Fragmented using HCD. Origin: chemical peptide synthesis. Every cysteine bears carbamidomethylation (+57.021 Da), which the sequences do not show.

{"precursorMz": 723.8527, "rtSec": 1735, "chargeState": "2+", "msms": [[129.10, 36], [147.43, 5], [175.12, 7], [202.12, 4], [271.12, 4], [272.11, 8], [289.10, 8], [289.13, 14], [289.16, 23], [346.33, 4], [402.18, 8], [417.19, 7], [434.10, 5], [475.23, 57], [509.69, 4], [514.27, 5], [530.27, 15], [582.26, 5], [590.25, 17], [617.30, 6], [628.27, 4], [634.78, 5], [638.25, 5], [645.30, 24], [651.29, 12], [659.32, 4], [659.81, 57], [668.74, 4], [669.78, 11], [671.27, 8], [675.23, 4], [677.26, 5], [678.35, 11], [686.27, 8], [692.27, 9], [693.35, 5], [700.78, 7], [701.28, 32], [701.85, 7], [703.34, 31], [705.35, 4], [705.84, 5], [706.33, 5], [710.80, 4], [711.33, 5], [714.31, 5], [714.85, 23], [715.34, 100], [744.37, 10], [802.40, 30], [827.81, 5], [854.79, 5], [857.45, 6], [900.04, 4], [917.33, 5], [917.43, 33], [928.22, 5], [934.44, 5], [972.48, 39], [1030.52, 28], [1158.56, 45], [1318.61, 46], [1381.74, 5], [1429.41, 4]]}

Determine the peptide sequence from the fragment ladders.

The precursor ion at m/z 723.8527 carries charge 2+, so its neutral mass is 1445.691 Da.

Take water plus a proton (19.018) as the start and read the y series from the C-terminus:
y1 175.12: +156.10 = R
y2 289.16: +114.04 = N
y? 475.23: +186.07 = possibly W, or A + D, or E + G
y? 590.25: +115.02 = D
y? 703.34: +113.09 = L/I
y? 802.40: +99.06 = V
y? 917.43: +115.03 = D
y? 1030.52: +113.09 = L/I
y? 1318.61: +288.09 = possibly C(+57.02) + Q
Subtracting the last y ion from MH+: 128.09 = K

The b-ion series, read from the N-terminus, with a start of 1.007 (one proton):
b2 289.13: +288.12 = possibly C(+57.02) + K
b3 417.19: +128.06 = Q
b4 530.27: +113.08 = L/I
b5 645.30: +115.03 = D
b6 744.37: +99.07 = V
b7 857.45: +113.08 = L/I
b8 972.48: +115.03 = D

Between the cleavages of b 289.13 and y 1318.61, by the precursor mass: 160.03 = C(+57.02)

So far the sequence reads KCQLDVLD<gap 186.07>NR, with masses in place of the unread parts. Any L could be I.

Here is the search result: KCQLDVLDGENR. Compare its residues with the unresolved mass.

Gap 186.07 -> GE (186.064)
The peptide's calculated mass is 1445.693 Da.

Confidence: 0.99
Peak assignments: precursor-NH3++ at 715.34, y4 at 475.23, y11++ at 659.81, y11 at 1318.61, b8 at 972.48, y8 at 917.43, y6 at 703.34, y7 at 802.40, y9 at 1030.52, b5 at 645.30, precursor-H2O++ at 714.85, y2 at 289.16, y5 at 590.25, b4 at 530.27, b2 at 289.13, y11-NH3++ at 651.29, b6 at 744.37, internal CQL at 402.18, b2-NH3 at 272.11, internal CQ at 289.10, b3 at 417.19, y1 at 175.12, b7 at 857.45, b5-NH3 at 628.27, b2-H2O at 271.12